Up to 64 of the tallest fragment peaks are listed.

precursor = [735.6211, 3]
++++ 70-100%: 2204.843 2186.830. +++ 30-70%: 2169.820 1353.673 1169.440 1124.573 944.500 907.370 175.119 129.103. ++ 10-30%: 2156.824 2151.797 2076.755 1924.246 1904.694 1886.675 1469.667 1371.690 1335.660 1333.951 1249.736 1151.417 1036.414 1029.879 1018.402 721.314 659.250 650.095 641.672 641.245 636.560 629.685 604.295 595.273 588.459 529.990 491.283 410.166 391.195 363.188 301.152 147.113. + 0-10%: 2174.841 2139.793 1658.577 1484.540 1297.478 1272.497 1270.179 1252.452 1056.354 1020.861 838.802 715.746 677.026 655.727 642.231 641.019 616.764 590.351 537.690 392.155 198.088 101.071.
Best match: KGDVEGSQSQDEGEGSGESER with a calcium ion in place of two protons (+37.947 Da) (unlocalised)
Reliability: 0.40
Fragment annotation: 2204.843 = prec | 175.119 = y1 | 1169.440 = b11 | 907.370 = y9 | 1036.414 = y10 | 721.314 = y7 | 2076.755 = y20 | 1151.417 = b11-H2O | 391.195 = y3 | 301.152 = b3 | 1029.879 = y20-H2O^2 | 1018.402 = y10-H2O | 1886.675 = y18-H2O | 1904.694 = y18 | 838.802 = y16^2 | 1658.577 = y16-H2O | 1484.540 = b14 | 101.071 = imm(Q)

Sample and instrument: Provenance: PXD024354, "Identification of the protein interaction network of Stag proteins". Organism of origin: Homo sapiens. Recorded for this sample: strain: HCT116 RAD21-mAID-mClover OsTIR1; material: chromatin-bound protein immunoprecipitate. Protease for the digest: trypsin. The mass spectrometer was Q Exactive. Note that fragments of known charge are reported as if singly charged.